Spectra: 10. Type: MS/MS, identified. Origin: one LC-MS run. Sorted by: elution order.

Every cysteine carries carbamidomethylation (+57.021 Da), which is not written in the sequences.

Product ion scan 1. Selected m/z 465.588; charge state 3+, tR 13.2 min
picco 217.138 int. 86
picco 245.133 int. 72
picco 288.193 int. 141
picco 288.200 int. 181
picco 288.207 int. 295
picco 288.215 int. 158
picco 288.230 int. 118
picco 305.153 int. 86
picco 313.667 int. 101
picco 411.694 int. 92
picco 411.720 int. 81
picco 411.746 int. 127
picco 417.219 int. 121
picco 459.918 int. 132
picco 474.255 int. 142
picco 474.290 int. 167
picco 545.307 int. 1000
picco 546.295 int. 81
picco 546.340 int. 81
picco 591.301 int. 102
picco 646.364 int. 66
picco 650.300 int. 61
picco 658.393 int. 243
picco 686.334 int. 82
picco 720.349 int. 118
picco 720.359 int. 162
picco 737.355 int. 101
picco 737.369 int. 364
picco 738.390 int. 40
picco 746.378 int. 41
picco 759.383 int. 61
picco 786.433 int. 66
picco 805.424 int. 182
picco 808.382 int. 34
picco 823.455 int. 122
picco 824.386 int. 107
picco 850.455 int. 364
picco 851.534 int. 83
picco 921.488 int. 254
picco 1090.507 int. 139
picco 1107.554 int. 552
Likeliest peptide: KQHTNQIAADIR
Estimated probability: 0.90
Theoretical neutral mass: 1393.7426 Da
Explained intensity: 58%
Bond coverage: 5 of 11
Fragment assignments:
288.20 y2
305.15 b5^2
417.22 b7-NH3^2
459.92 precursor-NH3^3
474.26 y4
545.31 y5
591.30 b5-H2O
658.39 y6
720.35 b6-NH3
737.37 b6
786.43 y7
850.46 b7
921.49 b8
1090.51 b10-NH3
1107.55 b10

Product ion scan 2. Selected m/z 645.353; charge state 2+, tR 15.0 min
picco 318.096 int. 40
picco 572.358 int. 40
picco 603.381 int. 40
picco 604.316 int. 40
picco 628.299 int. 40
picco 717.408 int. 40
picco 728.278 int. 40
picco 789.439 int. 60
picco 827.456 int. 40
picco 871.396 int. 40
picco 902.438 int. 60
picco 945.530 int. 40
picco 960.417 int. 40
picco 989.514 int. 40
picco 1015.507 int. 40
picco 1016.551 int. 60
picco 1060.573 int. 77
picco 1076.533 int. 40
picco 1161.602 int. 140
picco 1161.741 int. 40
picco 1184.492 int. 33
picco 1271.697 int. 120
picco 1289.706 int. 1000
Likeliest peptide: KTASINATDLQK
Estimated probability: 0.99
Theoretical neutral mass: 1288.6987 Da
Explained intensity: 68%
Bond coverage: 7 of 11
Fragment assignments:
604.32 y5
789.44 y7
902.44 b9
989.51 y9
1015.51 b10
1060.57 y10
1161.60 y11
1289.71 precursor

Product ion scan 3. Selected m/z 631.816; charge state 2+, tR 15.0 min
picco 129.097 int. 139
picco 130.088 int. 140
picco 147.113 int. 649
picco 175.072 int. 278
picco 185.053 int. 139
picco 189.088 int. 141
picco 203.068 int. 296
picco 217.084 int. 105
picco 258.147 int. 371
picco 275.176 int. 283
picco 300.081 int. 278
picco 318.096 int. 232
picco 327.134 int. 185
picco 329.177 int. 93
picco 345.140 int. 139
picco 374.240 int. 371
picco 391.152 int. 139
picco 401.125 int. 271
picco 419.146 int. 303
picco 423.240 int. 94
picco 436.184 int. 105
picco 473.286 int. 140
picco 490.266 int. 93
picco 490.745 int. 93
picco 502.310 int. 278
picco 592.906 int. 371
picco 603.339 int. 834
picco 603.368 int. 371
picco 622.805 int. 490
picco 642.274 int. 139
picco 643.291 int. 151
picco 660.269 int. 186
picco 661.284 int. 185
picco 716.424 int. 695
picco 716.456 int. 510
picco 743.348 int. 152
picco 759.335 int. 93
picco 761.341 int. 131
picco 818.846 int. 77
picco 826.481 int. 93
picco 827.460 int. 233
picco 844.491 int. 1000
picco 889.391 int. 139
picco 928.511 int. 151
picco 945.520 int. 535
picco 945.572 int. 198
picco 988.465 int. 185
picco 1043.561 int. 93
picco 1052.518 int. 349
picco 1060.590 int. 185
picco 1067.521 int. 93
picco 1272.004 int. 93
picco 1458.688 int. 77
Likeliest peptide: DSDTQLTQVQK
Estimated probability: 0.99
Theoretical neutral mass: 1261.6150 Da
Explained intensity: 76%
Bond coverage: 9 of 10
Fragment assignments:
130.09 y1-NH3
147.11 y1
175.07 a2
185.05 b2-H2O
189.09 int(DT-CO)
203.07 b2
217.08 int(DT)
258.15 y2-NH3
275.18 y2
300.08 b3-H2O
318.10 b3
327.13 int(DTQ-H2O)
345.14 int(DTQ)
374.24 y3
391.15 a4
401.13 b4-H2O
419.15 b4
473.29 y8^2
502.31 y4
603.34 y5
622.81 precursor-H2O^2
642.27 b6-H2O
660.27 b6
716.42 y6
743.35 b7-H2O
761.34 b7
826.48 y7-H2O
827.46 y7-NH3
844.49 y7
889.39 b8
928.51 y8-NH3
945.52 y8
988.47 b9
1043.56 y9-NH3
1060.59 y9

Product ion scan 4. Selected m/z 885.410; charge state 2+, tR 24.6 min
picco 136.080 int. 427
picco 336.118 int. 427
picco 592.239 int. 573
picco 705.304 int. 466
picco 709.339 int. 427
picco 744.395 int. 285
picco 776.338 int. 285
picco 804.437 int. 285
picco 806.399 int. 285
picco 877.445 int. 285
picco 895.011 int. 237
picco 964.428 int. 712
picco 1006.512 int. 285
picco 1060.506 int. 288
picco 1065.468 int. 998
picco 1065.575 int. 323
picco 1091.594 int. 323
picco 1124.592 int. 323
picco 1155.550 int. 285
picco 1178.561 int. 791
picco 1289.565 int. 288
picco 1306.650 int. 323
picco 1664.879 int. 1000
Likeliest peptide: GDYQQLTSTGDWDGVK
Estimated probability: 0.90
Theoretical neutral mass: 1768.7904 Da
Explained intensity: 56%
Bond coverage: 6 of 15
Fragment assignments:
336.12 b3
592.24 b5
705.30 b6
709.34 y13-NH3^2
776.34 y7
806.40 b7
964.43 y9
1065.47 y10
1178.56 y11
1289.57 y12-NH3
1306.65 y12

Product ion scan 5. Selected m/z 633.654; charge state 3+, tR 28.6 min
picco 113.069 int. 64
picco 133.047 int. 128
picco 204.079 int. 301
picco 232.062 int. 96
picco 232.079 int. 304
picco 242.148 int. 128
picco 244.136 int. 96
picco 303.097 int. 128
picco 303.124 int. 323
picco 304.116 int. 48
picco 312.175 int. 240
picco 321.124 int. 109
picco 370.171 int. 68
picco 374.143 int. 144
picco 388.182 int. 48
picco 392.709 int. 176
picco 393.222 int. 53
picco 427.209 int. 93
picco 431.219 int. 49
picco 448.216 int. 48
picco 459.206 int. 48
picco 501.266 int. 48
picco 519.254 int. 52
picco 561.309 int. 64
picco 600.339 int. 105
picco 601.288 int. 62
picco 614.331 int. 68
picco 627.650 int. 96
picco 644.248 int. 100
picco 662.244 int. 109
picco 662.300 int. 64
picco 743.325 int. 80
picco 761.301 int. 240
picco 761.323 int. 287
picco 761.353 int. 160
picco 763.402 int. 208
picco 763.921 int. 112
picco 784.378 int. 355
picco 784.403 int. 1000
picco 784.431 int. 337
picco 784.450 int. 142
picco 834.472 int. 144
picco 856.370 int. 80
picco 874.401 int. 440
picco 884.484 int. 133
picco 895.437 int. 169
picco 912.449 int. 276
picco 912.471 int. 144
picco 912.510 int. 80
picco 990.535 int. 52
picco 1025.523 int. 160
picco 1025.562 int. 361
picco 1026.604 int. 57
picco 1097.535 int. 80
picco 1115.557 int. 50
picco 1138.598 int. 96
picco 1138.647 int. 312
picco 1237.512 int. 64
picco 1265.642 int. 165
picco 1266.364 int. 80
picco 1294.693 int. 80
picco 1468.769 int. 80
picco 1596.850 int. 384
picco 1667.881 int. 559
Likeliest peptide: CAAAGSSGVILQPFLDHR
Estimated probability: 0.99
Theoretical neutral mass: 1897.9469 Da
Explained intensity: 64%
Bond coverage: 12 of 17
Fragment assignments:
133.05 a1
204.08 a2
232.08 b2
242.15 int(LQ)
303.12 int(AGSS)
312.18 y2
374.14 b4
392.71 y6^2
427.21 y3
448.22 y7-NH3^2
561.31 y9-NH3^2
627.65 precursor-H2O^3
644.25 b8-H2O
662.24 b8
743.33 b9-H2O
761.32 b9
763.40 y14^2
784.40 y6
834.47 y16^2
856.37 b10-H2O
874.40 b10
895.44 y7-NH3
912.47 y7
1025.56 y8
1097.54 b12-H2O
1115.56 b12
1138.65 y9
1294.69 y11
1468.77 y13
1596.85 y15
1667.88 y16

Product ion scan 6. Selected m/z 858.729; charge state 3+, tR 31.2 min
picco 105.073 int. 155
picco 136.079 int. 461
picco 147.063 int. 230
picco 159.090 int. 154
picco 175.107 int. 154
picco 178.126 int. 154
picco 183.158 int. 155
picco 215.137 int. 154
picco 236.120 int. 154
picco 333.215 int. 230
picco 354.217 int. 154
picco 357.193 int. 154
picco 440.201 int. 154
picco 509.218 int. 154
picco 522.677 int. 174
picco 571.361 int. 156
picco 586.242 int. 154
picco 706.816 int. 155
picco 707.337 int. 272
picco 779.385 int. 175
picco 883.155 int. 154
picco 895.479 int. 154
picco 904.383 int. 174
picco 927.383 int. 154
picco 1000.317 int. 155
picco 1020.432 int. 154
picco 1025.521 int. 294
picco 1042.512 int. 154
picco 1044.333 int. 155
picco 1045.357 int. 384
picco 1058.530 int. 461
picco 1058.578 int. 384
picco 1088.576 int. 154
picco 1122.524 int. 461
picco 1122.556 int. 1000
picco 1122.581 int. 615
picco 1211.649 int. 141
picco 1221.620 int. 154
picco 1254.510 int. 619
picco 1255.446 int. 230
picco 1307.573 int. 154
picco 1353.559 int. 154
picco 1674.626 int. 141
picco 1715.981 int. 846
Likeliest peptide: LYGECCCTPLVVPM[Oxidation]ADM[Oxidation]VLSVK
Estimated probability: 0.90
Theoretical neutral mass: 2573.1708 Da
Explained intensity: 25%
Bond coverage: 6 of 21
Fragment assignments:
215.14 y4-NH3^2
333.22 y3
1025.52 y9
1044.33 b8
1122.56 y10
1221.62 y11
1254.51 b10
1353.56 b11

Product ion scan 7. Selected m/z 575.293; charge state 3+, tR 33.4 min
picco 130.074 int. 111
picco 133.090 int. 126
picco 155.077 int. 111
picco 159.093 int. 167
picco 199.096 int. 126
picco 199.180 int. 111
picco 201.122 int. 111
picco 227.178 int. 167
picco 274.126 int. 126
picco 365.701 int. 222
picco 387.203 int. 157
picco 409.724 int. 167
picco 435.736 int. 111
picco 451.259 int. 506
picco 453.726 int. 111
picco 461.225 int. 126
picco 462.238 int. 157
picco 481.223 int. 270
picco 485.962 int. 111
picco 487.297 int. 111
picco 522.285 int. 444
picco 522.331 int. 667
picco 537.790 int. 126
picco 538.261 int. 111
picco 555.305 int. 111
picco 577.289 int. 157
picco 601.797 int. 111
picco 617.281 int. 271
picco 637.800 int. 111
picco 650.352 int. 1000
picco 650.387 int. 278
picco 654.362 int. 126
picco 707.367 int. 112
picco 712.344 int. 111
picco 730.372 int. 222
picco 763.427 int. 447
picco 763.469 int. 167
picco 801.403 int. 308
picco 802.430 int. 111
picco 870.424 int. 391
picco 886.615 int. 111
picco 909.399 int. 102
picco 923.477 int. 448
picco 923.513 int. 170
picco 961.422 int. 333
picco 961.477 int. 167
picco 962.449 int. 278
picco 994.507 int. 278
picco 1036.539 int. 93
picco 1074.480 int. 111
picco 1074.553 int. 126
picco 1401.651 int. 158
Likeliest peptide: FGHGAFLACLQALYR
Estimated probability: 0.99
Theoretical neutral mass: 1722.8664 Da
Explained intensity: 50%
Bond coverage: 7 of 14
Fragment assignments:
274.13 int(CL)
365.70 b7^2
451.26 y3
453.73 y7-NH3^2
462.24 y7^2
481.22 b9^2
522.29 y4
601.80 b11^2
617.28 b6
650.35 y5
712.34 b7-H2O
730.37 b7
763.43 y6
801.40 b8
923.48 y7
961.42 b9
994.51 y8
1074.55 b10

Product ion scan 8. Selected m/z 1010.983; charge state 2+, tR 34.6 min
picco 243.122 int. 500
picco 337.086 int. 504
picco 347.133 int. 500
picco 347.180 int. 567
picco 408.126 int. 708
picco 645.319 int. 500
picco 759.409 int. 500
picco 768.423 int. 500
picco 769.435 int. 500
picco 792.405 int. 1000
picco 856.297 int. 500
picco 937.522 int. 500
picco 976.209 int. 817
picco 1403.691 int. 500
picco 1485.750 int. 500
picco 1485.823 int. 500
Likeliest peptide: [Acetyl]-M[Oxidation]M[Oxidation]AQPNIQQIFQQVDR
Estimated probability: 0.90
Theoretical neutral mass: 2019.9506 Da
Explained intensity: 41%
Bond coverage: 5 of 15
Fragment assignments:
337.09 b2
347.13 int(M[Oxidation]AQ)
408.13 b3
645.32 y5
792.41 y6
1485.75 y12

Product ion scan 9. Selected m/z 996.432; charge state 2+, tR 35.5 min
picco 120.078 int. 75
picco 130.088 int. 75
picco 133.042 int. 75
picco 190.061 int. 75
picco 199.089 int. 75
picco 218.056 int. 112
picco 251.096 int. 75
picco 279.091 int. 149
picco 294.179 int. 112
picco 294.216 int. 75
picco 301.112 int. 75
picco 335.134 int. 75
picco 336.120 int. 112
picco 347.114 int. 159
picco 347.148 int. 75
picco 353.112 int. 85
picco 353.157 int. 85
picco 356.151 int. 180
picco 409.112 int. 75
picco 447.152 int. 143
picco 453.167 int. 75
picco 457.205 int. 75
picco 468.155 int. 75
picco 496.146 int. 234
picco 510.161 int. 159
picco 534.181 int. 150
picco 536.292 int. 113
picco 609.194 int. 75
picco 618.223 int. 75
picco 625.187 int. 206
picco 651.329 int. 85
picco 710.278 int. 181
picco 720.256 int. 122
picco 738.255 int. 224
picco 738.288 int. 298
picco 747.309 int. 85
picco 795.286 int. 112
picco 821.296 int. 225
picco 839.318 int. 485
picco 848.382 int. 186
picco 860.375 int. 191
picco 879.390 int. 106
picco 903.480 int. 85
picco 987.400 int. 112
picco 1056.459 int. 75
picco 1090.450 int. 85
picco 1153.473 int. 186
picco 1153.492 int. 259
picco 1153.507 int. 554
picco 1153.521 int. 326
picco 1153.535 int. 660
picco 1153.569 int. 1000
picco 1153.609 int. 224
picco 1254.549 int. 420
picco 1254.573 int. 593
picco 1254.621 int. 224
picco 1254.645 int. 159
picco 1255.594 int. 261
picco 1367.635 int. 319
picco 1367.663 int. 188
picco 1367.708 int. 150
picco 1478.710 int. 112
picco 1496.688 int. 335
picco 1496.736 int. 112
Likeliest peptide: DYGCELTPEEFDELFK
Estimated probability: 0.99
Theoretical neutral mass: 1990.8506 Da
Explained intensity: 43%
Bond coverage: 10 of 15
Fragment assignments:
120.08 imm(F)
130.09 y1-NH3
133.04 imm(C(cam))
251.10 a2
279.09 b2
294.18 y2
336.12 b3
468.16 a4
496.15 b4
510.16 int(YGCE)
536.29 y4
625.19 b5
651.33 y5
710.28 a6
720.26 b6-H2O
738.26 b6
821.30 b7-H2O
839.32 b7
848.38 y14-H2O^2
987.40 precursor-H2O^2
1056.46 y8
1153.54 y9
1254.57 y10
1255.59 y10+i
1367.66 y11
1478.71 y12-H2O
1496.74 y12

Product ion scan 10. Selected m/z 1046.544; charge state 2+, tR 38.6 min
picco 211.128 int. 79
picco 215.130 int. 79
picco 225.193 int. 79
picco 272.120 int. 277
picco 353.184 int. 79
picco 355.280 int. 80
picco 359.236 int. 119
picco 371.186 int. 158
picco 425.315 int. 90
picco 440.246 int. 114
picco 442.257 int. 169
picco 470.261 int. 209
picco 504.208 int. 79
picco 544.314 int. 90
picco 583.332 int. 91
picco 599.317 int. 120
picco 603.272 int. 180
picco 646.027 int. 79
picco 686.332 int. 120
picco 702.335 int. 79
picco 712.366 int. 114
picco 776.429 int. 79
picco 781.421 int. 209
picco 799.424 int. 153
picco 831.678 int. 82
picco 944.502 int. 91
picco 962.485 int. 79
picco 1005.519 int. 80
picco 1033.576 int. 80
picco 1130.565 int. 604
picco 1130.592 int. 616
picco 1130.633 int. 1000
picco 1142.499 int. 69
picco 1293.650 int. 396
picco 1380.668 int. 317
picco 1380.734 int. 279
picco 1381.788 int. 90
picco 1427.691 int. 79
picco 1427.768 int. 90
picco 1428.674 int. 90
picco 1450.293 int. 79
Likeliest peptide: DGVVVLESYPAWFNGVIAR
Estimated probability: 0.99
Theoretical neutral mass: 2091.0789 Da
Explained intensity: 54%
Bond coverage: 11 of 18
Fragment assignments:
272.12 b3
353.18 b4-H2O
359.24 y3
371.19 b4
442.26 a5
470.26 b5
583.33 b6
712.37 b7
776.43 y7
781.42 b8-H2O
799.42 b8
944.50 b9-H2O
962.49 b9
1033.58 y9
1130.57 b11
1130.59 y10
1293.65 y11
1380.73 y12

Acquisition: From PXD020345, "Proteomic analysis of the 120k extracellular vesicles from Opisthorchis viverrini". Origin (species): Opisthorchis viverrini. The study characterises the proteome of purified 120k extracellular vesicles secreted by adult Opisthorchis viverrini liver flukes. The vesicles were split by sequential extraction into surface peptides released by trypsin shaving, intravesicular cargo proteins and membrane proteins. Cargo and membrane proteins were each run on a gel and cut into five slices. Vesicles from adult fluke culture medium purified by ultracentrifugation and an iodixanol gradient; trypsin shaving, sonication cargo release, Triton/SDS membrane solubilisation; in-gel digestion (5 slices); Eksigent nanoLC C18, TripleTOF 6600, positive mode, information-dependent acquisition. Sample details: material: 120k extracellular vesicles from adult worm excretory/secretory products; medium: RPMI 1640 with 1% glucose; extract: intravesicular cargo proteins (sonication release); fraction: gel slice 5. Digestion of the proteins employed trypsin. Mass spectrometer: TripleTOF 6600.